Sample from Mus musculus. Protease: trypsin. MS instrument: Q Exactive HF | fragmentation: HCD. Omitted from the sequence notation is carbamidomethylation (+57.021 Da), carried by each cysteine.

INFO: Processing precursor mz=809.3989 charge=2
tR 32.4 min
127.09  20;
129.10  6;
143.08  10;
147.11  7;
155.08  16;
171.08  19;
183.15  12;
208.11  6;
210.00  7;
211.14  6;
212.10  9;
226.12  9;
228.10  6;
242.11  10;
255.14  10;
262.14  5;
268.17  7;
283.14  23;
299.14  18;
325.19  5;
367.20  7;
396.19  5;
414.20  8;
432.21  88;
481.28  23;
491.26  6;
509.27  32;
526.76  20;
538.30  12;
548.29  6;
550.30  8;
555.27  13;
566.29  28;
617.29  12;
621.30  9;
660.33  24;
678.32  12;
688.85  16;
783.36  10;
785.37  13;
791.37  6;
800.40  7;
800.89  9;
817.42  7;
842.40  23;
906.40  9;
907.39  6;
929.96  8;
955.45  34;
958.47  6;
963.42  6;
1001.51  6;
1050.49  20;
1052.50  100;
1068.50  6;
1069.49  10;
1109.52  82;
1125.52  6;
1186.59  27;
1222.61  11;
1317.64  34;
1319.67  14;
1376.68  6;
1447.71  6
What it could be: {"GP[Oxidation]AGPIGPP[Oxidation]GPAGQP[Oxidation]GDK": "70%", "anything else": "30%"}
Precursor neutral mass: 1616.783 Da
Assigned peaks:
127.09  20 "internal GP-CO";
129.10  6 "y1-H2O";
143.08  10 "a2";
147.11  7 "y1";
155.08  16 "internal GP";
171.08  19 "b2";
183.15  12 "internal PI-CO";
208.11  6 "?";
210.00  7 "?";
211.14  6 "internal PI";
212.10  9 "?";
226.12  9 "internal AGP";
228.10  6 "?";
242.11  10 "b3";
255.14  10 "?";
262.14  5 "y2";
268.17  7 "internal GPI";
283.14  23 "internal GPAG";
299.14  18 "b4";
325.19  5 "internal GPIG";
367.20  7 "?";
396.19  5 "b5";
414.20  8 "y4-H2O";
432.21  88 "y4";
481.28  23 "a6";
491.26  6 "b6-H2O";
509.27  32 "b6";
526.76  20 "y11^2+";
538.30  12 "a7";
548.29  6 "b7-H2O";
550.30  8 "?";
555.27  13 "y12^2+";
566.29  28 "b7";
617.29  12 "y6";
621.30  9 "?";
660.33  24 "y14^2+";
678.32  12 "?";
688.85  16 "y15^2+";
783.36  10 "?";
785.37  13 "y8";
791.37  6 "?";
800.40  7 "parent-H2O^2+";
800.89  9 "parent-NH3^2+";
817.42  7 "?";
842.40  23 "y9";
906.40  9 "?";
907.39  6 "?";
929.96  8 "?";
955.45  34 "y10";
958.47  6 "?";
963.42  6 "?";
1001.51  6 "b12";
1050.49  20 "?";
1052.50  100 "y11";
1068.50  6 "?";
1069.49  10 "?";
1109.52  82 "y12";
1125.52  6 "?";
1186.59  27 "b14";
1222.61  11 "y13";
1317.64  34 "?";
1319.67  14 "y14";
1376.68  6 "y15";
1447.71  6 "y16"